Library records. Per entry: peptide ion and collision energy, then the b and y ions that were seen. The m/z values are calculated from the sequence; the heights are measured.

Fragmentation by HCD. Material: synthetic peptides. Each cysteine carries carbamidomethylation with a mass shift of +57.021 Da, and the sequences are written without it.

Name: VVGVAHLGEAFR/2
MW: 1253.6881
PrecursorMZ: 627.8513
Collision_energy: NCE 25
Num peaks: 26
175.1190 4 y1
199.1441 17 b2
256.1656 23 b3
322.1874 3 y2
355.2340 11 b4
393.2245 7 y3
415.2194 12 y7(2+)
426.2711 8 b5
450.7379 19 y8(2+)
500.2722 9 y9(2+)
522.2671 3 y4
528.7829 100 y10(2+)
563.3300 13 b6
578.3171 32 y11(2+)
579.2885 34 y5
676.4141 17 b7
692.3726 25 y6
733.4355 2 b8
829.4315 39 y7
862.4781 5 b9
900.4686 55 y8
933.5153 2 b10
999.5370 2 y9
1056.5585 39 y10
1080.5836 4 b11
1155.6270 2 y11

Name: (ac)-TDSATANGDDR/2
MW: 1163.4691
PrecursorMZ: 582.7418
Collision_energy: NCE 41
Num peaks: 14
175.1190 67 y1
259.0925 6 b2
290.1459 100 y2
346.1245 17 b3
405.1729 4 y3
417.1616 3 b4
462.1943 19 y4
518.2093 2 b5
576.2372 34 y5
647.2744 39 y6
748.3220 58 y7
819.3591 17 y8
906.3912 5 y9
1021.4181 3 y10

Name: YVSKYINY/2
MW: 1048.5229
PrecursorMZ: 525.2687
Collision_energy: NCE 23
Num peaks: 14
182.0812 19 y1
263.1390 36 b2
296.1241 11 y2
350.1711 2 b3
409.2082 1 y3
434.7318 4 b7(2+)
478.2660 2 b4
572.2715 2 y4
641.3293 3 b5
700.3665 3 y5
754.4134 12 b6
787.3985 100 y6
868.4564 17 b7
886.4669 10 y7

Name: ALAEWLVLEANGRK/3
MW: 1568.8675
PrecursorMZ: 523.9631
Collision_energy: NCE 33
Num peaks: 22
147.1128 6 y1
185.1284 74 b2
256.1656 13 b3
337.6826 3 y6(2+)
360.2354 6 y3
385.2082 3 b4
394.2247 10 y7(2+)
443.7589 18 y8(2+)
474.2783 15 y4
500.3009 14 y9(2+)
545.3154 41 y5
593.3406 48 y10(2+)
657.8619 26 y11(2+)
674.3580 60 y6
684.3715 6 b6
693.3804 89 y12(2+)
749.9225 5 y13(2+)
783.4399 2 b7
787.4421 100 y7
886.5105 70 y8
999.5945 26 y9
1185.6738 5 y10

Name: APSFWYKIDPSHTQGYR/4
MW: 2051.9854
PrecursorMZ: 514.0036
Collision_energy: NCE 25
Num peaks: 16
169.0972 19 b2
312.6586 3 y5(2+)
381.1881 6 y6(2+)
473.2305 68 y8(2+)
488.9125 6 y12(3+)
523.2623 6 y4
530.7440 13 y9(2+)
550.9390 19 y13(3+)
554.7767 6 b9(2+)
587.2860 13 y10(2+)
599.9617 16 y14(3+)
624.3100 6 y5
628.9724 100 y15(3+)
651.3335 3 y11(2+)
661.3234 55 y16(3+)
732.8651 3 y12(2+)